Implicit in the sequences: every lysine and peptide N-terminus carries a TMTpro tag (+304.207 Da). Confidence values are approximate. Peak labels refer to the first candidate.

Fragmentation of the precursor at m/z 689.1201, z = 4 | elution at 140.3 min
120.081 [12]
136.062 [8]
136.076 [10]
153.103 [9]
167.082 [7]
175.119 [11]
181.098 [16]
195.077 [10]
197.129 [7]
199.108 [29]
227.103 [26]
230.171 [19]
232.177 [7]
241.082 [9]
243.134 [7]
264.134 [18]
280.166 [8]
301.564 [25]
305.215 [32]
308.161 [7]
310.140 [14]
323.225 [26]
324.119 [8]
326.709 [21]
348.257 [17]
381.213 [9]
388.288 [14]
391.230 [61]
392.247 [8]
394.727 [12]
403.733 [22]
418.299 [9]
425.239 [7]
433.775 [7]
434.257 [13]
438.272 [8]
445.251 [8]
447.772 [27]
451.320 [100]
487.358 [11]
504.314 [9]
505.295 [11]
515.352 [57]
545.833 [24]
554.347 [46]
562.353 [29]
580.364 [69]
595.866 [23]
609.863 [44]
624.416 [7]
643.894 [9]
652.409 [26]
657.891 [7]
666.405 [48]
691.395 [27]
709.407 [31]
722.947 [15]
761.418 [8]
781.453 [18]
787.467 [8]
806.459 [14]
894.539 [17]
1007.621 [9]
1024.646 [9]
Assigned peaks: 451.320 y1 +K | 580.364 y2 +E | 709.407 y3 +E | 806.459 y4 +P | 403.733 y4++ | 515.352 b2 +PL | 652.409 b3 +H | 326.709 b3++ | 781.453 b4 +E | 391.230 b4++ | 894.539 b5 +L | 447.772 b5++ | 1007.621 b6 +I | 504.314 b6++ | 562.353 y2-H2O | 691.395 y3-H2O | 394.727 y4-H2O++ | 445.251 y5-H3PO4++ | 487.358 a2 | 624.416 a3 | 199.108 int. PE-CO | 227.103 int. PE | 243.134 int. EL | 305.215 cleaved tag
Interpretation: PLHELIM[Oxidation]QLLEET[Phospho]PEEK
Posterior probability: 90%
Mods: oxidation on M7 and phosphorylation on T13
Chemical formula: C107[13C]14H200N23[15N]4O40PS
Theoretical neutral mass: 2752.4255 Da
Precursor mass error: +9.3 ppm
Intensity explained: 54%
Cleavages seen: 9 of 16
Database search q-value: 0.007
Species: Mus musculus
Order not shown by the fragments: P1-L2, M7-T13

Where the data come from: The sample analysed here came from Mus musculus. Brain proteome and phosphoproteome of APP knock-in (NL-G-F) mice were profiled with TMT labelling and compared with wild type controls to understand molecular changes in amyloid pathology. Recorded for this sample: material: brain. Digestion: trypsin. How were the spectra acquired? On Q Exactive HF, using HCD.